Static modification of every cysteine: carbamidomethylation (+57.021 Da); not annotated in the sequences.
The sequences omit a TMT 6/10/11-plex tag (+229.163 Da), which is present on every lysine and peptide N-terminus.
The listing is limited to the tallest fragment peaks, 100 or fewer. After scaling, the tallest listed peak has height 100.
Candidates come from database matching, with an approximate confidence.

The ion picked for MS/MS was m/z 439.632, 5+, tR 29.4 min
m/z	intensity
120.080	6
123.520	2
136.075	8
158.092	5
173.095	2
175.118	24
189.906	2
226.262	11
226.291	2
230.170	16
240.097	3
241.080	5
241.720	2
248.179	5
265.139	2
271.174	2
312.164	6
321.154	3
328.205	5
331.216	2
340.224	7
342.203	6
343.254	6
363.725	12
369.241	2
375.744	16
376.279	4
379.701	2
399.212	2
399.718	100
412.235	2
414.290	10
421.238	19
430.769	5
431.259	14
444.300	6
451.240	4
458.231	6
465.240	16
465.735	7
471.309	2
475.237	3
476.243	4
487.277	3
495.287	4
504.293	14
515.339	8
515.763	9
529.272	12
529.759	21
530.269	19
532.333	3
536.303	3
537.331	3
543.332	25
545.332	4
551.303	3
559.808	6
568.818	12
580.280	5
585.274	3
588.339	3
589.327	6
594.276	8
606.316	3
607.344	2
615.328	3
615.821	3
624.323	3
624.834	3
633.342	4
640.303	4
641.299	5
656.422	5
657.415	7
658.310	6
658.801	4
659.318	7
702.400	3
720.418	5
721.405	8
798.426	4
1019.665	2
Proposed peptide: RPAEDMEEEQAFKR [0.99]
Molecular formula: C88[13C]8H154N24[15N]2O30S | Cleavages seen: 9 of 13 | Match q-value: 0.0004 | Protein's organism: Homo sapiens | Order not fixed by the main ion series: R1-E4, F12-K13
Peak assignments: 175.118 [y(1)]; 340.224 [y(3)^2]; 375.744 [y(4)^2]; 504.293 [y(6)^2]; 568.818 [y(7)^2]; 633.342 [y(8)^2]; 342.203 [b(4)^2]; 798.426 [b(5)]; 399.718 [b(5)^2]; 465.240 [b(6)^2]; 529.759 [b(7)^2]; 594.276 [b(8)^2]; 658.801 [b(9)^2]; 158.092 [y(1)-NH3]; 431.259 [y(5)-NH3^2]; 495.287 [y(6)-H2O^2]; 559.808 [y(7)-H2O^2]; 624.323 [y(8)-H2O^2]; 537.331 [b(3)-NH3]; 585.274 [b(8)-H2O^2]; 120.080 [immonium F]; 230.170 [intact tag]

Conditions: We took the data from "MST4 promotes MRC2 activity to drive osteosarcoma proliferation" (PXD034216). Organism: Homo sapiens. Conditions of this sample: strain: SaOS-2; material: osteosarcoma cells; tmt mix: MST4 overexpression and empty vector control, three replicates each. Protease used: trypsin. These are HCD spectra acquired on Orbitrap Fusion.